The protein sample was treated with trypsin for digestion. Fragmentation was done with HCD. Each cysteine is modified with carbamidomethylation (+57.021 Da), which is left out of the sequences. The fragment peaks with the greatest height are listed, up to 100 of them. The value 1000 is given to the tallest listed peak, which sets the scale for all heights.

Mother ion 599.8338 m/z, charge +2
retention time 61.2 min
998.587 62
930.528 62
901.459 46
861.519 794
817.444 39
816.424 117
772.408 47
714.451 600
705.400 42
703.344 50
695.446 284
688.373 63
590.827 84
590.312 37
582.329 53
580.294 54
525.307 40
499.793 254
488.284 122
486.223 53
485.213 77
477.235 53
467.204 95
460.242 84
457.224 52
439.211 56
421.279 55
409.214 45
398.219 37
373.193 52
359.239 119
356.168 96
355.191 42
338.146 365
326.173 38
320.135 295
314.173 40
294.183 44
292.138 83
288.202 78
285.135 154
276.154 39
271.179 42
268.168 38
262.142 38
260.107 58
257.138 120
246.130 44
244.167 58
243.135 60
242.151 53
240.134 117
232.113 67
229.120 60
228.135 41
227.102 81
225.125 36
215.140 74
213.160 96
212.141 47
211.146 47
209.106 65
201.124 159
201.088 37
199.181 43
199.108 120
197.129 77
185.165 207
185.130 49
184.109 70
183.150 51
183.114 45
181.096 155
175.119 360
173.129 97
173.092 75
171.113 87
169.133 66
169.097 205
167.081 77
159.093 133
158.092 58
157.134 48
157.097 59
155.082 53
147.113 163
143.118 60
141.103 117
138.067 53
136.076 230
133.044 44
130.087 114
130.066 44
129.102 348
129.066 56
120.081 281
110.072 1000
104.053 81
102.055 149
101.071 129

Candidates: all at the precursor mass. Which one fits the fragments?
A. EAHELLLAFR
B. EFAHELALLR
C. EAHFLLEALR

Chosen: C (EAHFLLEALR). How many b and y ions match? 6 for A, 4 for B and 11 for C.

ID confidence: 0.99
Interpreted peaks: 102.055 a1 | 110.072 imm. H | 120.081 imm. F | 157.134 internal AL-CO | 158.092 y1-NH3 | 173.092 a2 | 175.119 y1 | 185.130 internal AL | 201.088 b2 | 215.140 internal LE-CO | 225.125 internal LE-H2O | 243.135 internal LE | 257.138 internal HF-CO | 271.179 y2-NH3 | 285.135 internal HF | 288.202 y2 | 314.173 internal LEA | 320.135 b3-H2O | 338.146 b3 | 359.239 y3 | 398.219 internal HFL | 467.204 b4-H2O | 485.213 b4 | 488.284 y4 | 499.793 y8(2+) | 580.294 b5-H2O | 590.827 precursor-H2O(2+) | 714.451 y6 | 861.519 y7 | 998.587 y8